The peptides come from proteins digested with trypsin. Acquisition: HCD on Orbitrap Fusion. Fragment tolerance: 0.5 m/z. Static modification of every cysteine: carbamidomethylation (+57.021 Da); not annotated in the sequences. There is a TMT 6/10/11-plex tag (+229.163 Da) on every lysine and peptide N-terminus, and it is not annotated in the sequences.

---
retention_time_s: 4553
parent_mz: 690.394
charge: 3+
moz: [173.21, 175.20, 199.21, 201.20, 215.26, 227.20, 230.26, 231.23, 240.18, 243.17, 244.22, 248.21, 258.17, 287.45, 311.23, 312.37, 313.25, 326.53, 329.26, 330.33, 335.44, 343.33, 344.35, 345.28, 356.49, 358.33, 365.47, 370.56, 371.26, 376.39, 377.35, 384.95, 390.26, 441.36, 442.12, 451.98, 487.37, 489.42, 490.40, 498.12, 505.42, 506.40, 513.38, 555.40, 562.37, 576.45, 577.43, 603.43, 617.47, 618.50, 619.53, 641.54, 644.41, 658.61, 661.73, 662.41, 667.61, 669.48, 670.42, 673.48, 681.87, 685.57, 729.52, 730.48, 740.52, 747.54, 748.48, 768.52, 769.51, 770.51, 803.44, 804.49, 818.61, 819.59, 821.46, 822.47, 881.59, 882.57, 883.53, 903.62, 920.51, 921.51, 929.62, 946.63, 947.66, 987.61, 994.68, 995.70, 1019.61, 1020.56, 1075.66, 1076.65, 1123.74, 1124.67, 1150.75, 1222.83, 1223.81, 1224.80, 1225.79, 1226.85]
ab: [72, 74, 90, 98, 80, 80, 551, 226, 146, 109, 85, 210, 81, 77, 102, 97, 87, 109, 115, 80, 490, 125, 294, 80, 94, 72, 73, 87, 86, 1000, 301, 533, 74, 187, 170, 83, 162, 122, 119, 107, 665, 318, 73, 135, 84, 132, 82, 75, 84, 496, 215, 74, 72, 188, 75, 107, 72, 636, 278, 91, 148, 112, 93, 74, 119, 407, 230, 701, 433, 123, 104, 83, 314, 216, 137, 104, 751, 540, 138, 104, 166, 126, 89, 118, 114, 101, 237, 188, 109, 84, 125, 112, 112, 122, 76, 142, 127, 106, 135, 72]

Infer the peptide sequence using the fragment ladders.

Precursor (3+) at m/z 690.394: neutral mass 2068.160 Da.

y ladder, read from the C-terminal end, beginning with water plus a proton (19.018):
y1 376.39: +357.37 = K(+229.16)
y2 505.42: +129.03 = E
y3 618.50: +113.08 = L/I
y4 747.54: +129.04 = E
y5 818.61: +71.07 = A
y6 946.63: +128.02 = Q
y7 1075.66: +129.03 = E
The gap from the last y ion to the whole peptide (MH+) is 993.51, which corresponds to an unresolved gap

b series | from N-terminus | start H+ (1.007):
b1 344.35: +343.34 = N with the terminal +229.16
b2 441.36: +97.01 = P
b3 555.40: +114.04 = N
b4 669.48: +114.08 = N
b5 768.52: +99.04 = V
b6 881.59: +113.07 = L/I
b7 994.68: +113.09 = L/I
b8 1123.74: +129.06 = E

The peptide matched here is NPNNVLIEQAELEK; its mass is calculated as 2068.157 Da. These steps cannot tell L from I.

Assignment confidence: 0.99
What each peak is: y1 at 376.39; b6 at 881.59; b5 at 768.52; y2 at 505.42; b4 at 669.48; b6 isotope at 882.57; b5^2+ at 384.95; y3 at 618.50; b4^2+ at 335.44; b5 isotope at 769.51; y4 at 747.54; y5 at 818.61; y1 isotope at 377.35; b1 at 344.35; b4 isotope at 670.42; b7 at 994.68; y4 isotope at 748.48; y3 isotope at 619.53; b7 isotope at 995.70; b2 at 441.36; y2-18 at 487.37; b3 at 555.40; y7 at 1075.66; a5 at 740.52; y6 at 946.63; b8 at 1123.74; b7^2+ at 498.12; y4-18 at 729.52; y6-17 at 929.62; b8^2+ at 562.37; b9-18^2+ at 617.47; a4 at 641.54; y1-18 at 358.33